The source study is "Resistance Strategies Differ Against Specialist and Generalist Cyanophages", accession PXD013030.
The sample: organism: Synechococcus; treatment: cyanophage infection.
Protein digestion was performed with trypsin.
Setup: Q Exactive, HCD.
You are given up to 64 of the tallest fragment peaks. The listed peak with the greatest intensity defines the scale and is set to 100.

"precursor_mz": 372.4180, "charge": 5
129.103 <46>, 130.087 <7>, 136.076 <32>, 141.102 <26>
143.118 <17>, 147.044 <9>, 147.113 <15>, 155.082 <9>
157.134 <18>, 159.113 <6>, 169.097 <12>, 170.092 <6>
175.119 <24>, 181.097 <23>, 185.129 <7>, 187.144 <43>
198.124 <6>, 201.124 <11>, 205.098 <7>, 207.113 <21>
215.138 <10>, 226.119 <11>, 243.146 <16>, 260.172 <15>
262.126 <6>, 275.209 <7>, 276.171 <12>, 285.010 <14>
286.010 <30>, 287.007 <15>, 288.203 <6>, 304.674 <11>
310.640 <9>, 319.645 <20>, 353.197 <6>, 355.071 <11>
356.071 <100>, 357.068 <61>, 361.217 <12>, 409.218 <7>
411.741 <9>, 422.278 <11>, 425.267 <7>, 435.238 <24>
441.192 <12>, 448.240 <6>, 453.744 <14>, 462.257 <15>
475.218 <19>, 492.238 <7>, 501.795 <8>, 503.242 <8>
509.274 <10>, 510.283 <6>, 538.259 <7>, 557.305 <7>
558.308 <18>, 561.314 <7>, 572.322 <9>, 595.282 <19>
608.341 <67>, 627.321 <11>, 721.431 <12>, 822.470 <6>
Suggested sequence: (cam)-KGQAGQKPALTIGEFKK [moderate]; or K(cam)GQAGQKPALTIGEFKK [very weak]
Too few site-determining ions to place the modification firmly.
Neutral mass: 1857.054 Da
Annotated peaks (best match): 129.103 = y1-H2O, 130.087 = y1-NH3, 147.113 = y1, 226.119 = b2-NH3, 243.146 = b2, 275.209 = y2, 304.674 = y5^2+, 353.197 = b3-H2O, 361.217 = y6^2+, 411.741 = y7^2+, 422.278 = y3, 453.744 = b9-NH3^2+, 462.257 = b9^2+, 510.283 = b10-NH3^2+, 558.308 = y16^3+, 608.341 = y5, 627.321 = b6, 721.431 = y6, 822.470 = y7